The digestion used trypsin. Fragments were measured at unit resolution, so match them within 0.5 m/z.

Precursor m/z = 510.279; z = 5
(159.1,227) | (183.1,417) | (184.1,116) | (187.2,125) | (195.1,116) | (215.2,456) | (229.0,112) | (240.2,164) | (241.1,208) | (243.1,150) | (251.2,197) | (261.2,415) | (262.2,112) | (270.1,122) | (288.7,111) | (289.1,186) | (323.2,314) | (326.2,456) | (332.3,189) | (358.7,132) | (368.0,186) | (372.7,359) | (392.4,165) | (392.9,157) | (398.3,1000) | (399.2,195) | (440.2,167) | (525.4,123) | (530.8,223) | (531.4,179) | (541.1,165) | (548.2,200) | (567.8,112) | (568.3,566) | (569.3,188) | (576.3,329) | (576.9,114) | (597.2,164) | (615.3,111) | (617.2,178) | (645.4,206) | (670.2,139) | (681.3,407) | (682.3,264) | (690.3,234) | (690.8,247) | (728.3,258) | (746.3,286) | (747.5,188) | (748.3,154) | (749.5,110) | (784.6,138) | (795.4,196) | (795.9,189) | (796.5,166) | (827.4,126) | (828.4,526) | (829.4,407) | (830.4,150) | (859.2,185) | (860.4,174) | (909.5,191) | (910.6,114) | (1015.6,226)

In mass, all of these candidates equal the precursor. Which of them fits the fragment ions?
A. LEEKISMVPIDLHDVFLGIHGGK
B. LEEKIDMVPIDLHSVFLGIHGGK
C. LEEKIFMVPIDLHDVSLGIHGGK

Best fit: B
b and y ions with a match: 10 for A, 16 for B and 8 for C.

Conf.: 99%
Labelled peaks: 261.2 y3; 398.3 y4; 568.3 y6; 681.3 y7; 828.4 y8; 576.3 y11(2+); 795.4 y15(2+); 243.1 b2; 728.3 b6; 215.2 a2; 399.2 y4 M+1; 569.3 y6 M+1